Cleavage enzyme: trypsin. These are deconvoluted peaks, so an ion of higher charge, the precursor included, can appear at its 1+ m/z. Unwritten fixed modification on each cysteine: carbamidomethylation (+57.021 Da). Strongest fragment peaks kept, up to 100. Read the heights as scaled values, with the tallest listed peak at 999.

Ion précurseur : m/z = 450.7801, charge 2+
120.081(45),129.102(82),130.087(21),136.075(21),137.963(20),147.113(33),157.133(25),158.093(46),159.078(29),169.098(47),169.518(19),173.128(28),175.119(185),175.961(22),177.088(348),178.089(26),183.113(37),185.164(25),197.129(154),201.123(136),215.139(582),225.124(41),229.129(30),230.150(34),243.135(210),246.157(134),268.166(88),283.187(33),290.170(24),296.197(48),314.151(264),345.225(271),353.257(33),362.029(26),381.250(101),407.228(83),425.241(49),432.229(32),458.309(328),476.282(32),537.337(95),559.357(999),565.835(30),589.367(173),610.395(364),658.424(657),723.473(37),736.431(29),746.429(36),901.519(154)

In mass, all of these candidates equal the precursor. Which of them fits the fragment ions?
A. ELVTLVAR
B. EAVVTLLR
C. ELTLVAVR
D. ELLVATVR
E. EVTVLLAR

A: ELVTLVAR. Series b and y, matched ions: 7 for A, 1 for B, 4 for C, 3 for D and 2 for E.

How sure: 99%
Matched peaks: {"175.12": "y1", "246.16": "y2", "345.23": "y3", "458.31": "y4", "559.36": "y5", "658.42": "y6", "243.14": "b2", "158.09": "y1-NH3", "229.13": "y2-NH3", "225.12": "b2-H2O", "425.24": "b4-H2O", "215.14": "a2", "173.13": "int. VT-CO", "183.11": "int. VT-H2O", "201.12": "int. VT"}